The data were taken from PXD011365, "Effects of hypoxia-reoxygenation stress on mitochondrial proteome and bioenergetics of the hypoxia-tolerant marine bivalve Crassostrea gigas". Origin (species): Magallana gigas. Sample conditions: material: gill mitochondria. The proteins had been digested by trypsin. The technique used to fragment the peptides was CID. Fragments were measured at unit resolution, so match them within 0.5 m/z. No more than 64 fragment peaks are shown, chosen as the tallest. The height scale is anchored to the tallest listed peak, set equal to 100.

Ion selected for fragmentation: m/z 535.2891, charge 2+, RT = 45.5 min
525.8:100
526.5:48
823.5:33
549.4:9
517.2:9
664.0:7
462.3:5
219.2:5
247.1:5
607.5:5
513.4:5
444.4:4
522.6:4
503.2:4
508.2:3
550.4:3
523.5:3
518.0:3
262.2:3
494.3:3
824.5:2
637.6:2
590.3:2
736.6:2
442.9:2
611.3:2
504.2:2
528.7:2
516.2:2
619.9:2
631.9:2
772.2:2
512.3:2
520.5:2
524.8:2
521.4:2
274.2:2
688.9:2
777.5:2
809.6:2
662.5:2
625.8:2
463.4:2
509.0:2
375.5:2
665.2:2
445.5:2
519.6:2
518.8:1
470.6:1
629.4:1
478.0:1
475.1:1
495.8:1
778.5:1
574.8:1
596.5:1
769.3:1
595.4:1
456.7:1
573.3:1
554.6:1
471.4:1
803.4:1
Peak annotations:
- y4, 444.4
- y5 +Y, 607.5
- y6 +E, 736.6
- y7 +S, 823.5
- b2 +FV, 247.1
- y5-NH3, 590.3
- a2, 219.2
- prec-H2O++, 525.8
- y4 13C, 445.5
- y7 13C, 824.5
Putative IDs:
- FVSEYGLVR [0.98]
Modified residues: none | Chemical formula: C50H76N12O14 | Explained intensity: 48% | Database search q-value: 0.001 | Order not shown by the fragments: F1-V2, G6-R9